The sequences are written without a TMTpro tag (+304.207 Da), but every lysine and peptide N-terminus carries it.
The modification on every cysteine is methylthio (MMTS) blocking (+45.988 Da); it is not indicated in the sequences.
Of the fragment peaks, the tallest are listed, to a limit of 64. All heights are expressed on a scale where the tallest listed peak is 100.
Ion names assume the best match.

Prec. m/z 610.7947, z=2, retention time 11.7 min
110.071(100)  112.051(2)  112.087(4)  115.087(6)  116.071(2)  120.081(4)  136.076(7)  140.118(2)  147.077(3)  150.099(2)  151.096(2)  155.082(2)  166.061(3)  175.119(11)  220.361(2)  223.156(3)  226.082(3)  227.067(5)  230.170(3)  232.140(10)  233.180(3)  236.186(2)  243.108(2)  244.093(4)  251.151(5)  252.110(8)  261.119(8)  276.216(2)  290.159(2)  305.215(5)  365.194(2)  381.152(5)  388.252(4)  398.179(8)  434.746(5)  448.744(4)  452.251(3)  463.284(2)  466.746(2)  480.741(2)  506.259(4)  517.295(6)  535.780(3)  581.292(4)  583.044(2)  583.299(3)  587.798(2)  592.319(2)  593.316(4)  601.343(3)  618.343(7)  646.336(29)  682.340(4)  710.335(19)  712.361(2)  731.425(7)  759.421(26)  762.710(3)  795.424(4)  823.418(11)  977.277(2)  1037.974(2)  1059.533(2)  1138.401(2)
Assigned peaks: 147.077 [y1+], 261.119 [y2+], 398.179 [y3+], 452.251 [b1+], 581.292 [b2+], 710.335 [b3+], 823.418 [b4+], 480.741 [b5++], 243.108 [y2-H2O+], 244.093 [y2-NH3+], 381.152 [y3-NH3+], 517.295 [b2-CH4SO+], 646.336 [b3-CH4SO+], 759.421 [b4-CH4SO+], 682.340 [a3+], 795.424 [a4+], 223.156 [internal LH-CO], 251.151 [internal LH], 252.110 [internal HN], 365.194 [internal LHN], 110.071 [immonium H], 305.215 [intact tag]
Candidate: M(ox)EELHNQ
Confidence: 99%
Bond coverage: 6 of 6

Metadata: The biological material was derived from Homo sapiens. The sample: strain: LNCaP; material: nuclear lysate. Enzyme used for proteolysis: trypsin. For these measurements the instrument was Orbitrap Exploris 480 and fragmentation was done by HCD.